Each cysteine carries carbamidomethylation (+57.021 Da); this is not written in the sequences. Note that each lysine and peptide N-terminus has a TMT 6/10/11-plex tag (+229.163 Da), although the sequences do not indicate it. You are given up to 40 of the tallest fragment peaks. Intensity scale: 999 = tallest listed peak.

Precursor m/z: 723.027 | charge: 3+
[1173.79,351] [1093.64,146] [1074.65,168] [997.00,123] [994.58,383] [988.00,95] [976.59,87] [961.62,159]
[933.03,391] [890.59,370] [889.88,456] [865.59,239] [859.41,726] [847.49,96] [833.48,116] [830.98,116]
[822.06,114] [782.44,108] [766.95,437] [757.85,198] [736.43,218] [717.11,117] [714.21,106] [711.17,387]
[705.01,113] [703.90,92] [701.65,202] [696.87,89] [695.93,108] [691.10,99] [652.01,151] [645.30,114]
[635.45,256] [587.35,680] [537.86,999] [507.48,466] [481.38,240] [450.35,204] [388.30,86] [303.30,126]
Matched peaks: y2 (303.30), y3 (450.35), b6++ (481.38), y4 (507.48), b7++ (537.86), b8++ (587.35), y5 (635.45), b9++ (652.01), y6 (736.43), b11++ (766.95), b12-H2O++ (822.06), b12++ (830.98), b5 (833.48), y7-H2O (847.49), b13++ (859.41), y7 (865.59), b14++ (933.03), b6 (961.62), y8-H2O (976.59), y8 (994.58), b15++ (997.00), b7 (1074.65), y9 (1093.64), b8 (1173.79)
Shortlist:
- EQM[Oxidation]AQQLVEETQGFQR 0.99
Bonds covered: 11 of 15 | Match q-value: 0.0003 | From protein: Plectin (Plec, Q9QXS1) | Residues: 2496-2511 | Taxon: Mus musculus | Observed mass: 2166.059 Da | Residues the ladder does not order: E1-Q5

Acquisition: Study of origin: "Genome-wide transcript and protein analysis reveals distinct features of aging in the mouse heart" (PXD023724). The origin of the sample is Mus musculus. Whole hearts lysed in SDS buffer, reduced/alkylated, methanol/chloroform precipitated, Lys-C/trypsin digested, TMT 10-plex labelled, basic reversed-phase fractionated into 24 fractions, LC-MS/MS on Orbitrap Fusion. Sample conditions: strain: Diversity Outbred; material: heart; mixed in run: 10 mice of ages 6, 12 and 18 months, both sexes. Proteins were digested with trypsin. Fragment spectra were generated by CID and measured on Orbitrap Fusion. Fragment m/z values are accurate only to about 0.5.